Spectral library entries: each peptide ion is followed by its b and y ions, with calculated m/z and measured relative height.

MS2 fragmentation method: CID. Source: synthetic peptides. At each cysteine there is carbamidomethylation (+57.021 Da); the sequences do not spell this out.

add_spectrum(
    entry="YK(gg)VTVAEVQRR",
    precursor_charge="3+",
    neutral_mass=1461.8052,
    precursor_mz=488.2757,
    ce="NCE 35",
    peak_mz=[175.119, 253.142, 279.677, 331.220, 379.717, 406.208, 429.251, 453.240, 459.279, 479.775, 505.277, 529.309, 650.378],
    rel_int=[10, 30, 40, 20, 10, 60, 20, 20, 10, 160, 20, 1000, 90],
    annotation=["y1", "b3++", "y4++", "y2", "y6++", "b2", "y7++", "b7++", "y3", "y8++", "b3", "y9++", "y10++"]
)

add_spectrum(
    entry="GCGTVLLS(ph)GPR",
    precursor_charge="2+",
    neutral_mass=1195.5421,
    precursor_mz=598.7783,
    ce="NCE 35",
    peak_mz=[175.119, 218.059, 272.172, 275.081, 329.193, 361.683, 376.129, 411.218, 461.742, 475.197, 490.252, 496.192, 570.268, 588.281, 609.276, 701.365, 722.360, 821.428, 868.363, 922.476, 925.385, 979.497, 1022.438],
    rel_int=[120, 100, 60, 50, 300, 30, 150, 80, 40, 320, 70, 560, 1000, 170, 150, 230, 740, 320, 40, 110, 30, 360, 160],
    annotation=["y1", "b2", "y2", "b3", "y3", "y6++", "b4", "y7++", "y8++", "b5", "y9++", "y4", "y10++", "b6", "y5", "b7", "y6", "y7", "b8", "y8", "b9", "y9", "b10"]
)

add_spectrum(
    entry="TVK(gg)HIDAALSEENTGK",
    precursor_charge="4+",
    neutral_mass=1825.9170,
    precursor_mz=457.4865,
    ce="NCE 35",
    peak_mz=[147.113, 201.123, 204.134, 210.116, 270.149, 274.637, 293.828, 305.182, 317.507, 339.159, 347.206, 355.201, 382.675, 384.212, 404.719, 419.225, 427.226, 439.217, 440.238, 443.261, 470.240, 474.735, 475.756, 508.255, 510.254, 532.298, 541.937, 542.941, 548.267, 560.944, 567.767, 575.814, 580.320, 640.336, 677.310, 704.857, 764.342, 863.442, 950.505],
    rel_int=[30, 120, 60, 10, 10, 40, 20, 70, 20, 120, 30, 60, 240, 220, 140, 370, 120, 290, 210, 380, 130, 20, 410, 80, 20, 1000, 160, 70, 640, 50, 50, 380, 130, 330, 160, 30, 50, 20, 10],
    annotation=["y1", "b2", "y2", "y4++", "b6+++", "y5++", "b7+++", "y3", "b8+++", "y6++", "b5++", "b9+++", "y7++", "b10+++", "b6++", "y4", "b11+++", "y8++", "b7++", "b3", "b12+++", "y9++", "b8++", "b13+++", "y10++", "b9++", "b14+++", "y14+++", "y5", "b15+++", "y11++", "b10++", "b4", "b11++", "y6", "b12++", "y7", "y15++", "b8"]
)

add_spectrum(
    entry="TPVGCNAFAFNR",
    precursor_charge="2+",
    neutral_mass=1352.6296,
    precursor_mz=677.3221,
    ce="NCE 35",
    peak_mz=[199.108, 289.162, 298.176, 355.198, 436.230, 500.227, 507.267, 515.228, 528.738, 578.272, 626.798, 629.271, 654.336, 700.308, 725.373, 839.416, 847.377, 918.414, 999.447, 1056.468, 1065.482, 1155.536, 1179.525],
    rel_int=[30, 100, 180, 50, 280, 30, 410, 60, 30, 280, 830, 60, 480, 110, 220, 310, 80, 40, 240, 1000, 50, 240, 10],
    annotation=["b2", "y2", "b3", "b4", "y3", "y8++", "y4", "b5", "y9++", "y10++", "y11++", "b6", "y5", "b7", "y6", "y7", "b8", "b9", "y8", "y9", "b10", "y10", "b11"]
)

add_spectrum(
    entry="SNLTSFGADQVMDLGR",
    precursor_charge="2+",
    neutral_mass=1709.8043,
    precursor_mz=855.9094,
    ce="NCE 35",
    peak_mz=[315.166, 345.224, 416.214, 460.251, 467.227, 503.246, 531.256, 591.292, 604.790, 648.306, 650.314, 690.360, 698.830, 707.336, 755.372, 778.373, 812.393, 818.419, 893.400, 933.446, 1004.483, 1021.458, 1061.504, 1120.527, 1208.573, 1251.567, 1295.605, 1366.594, 1396.653, 1479.678, 1536.700],
    rel_int=[40, 170, 100, 250, 40, 40, 20, 430, 20, 30, 130, 260, 100, 50, 180, 100, 30, 200, 80, 450, 280, 70, 1000, 230, 520, 150, 450, 140, 250, 190, 40],
    annotation=["b3", "y3", "b4", "y4", "y8++", "b5", "y10++", "y5", "y11++", "y12++", "b6", "y6", "y13++", "b7", "y14++", "b8", "y15++", "y7", "b9", "y8", "y9", "b10", "y10", "b11", "y11", "b12", "y12", "b13", "y13", "b14", "b15"]
)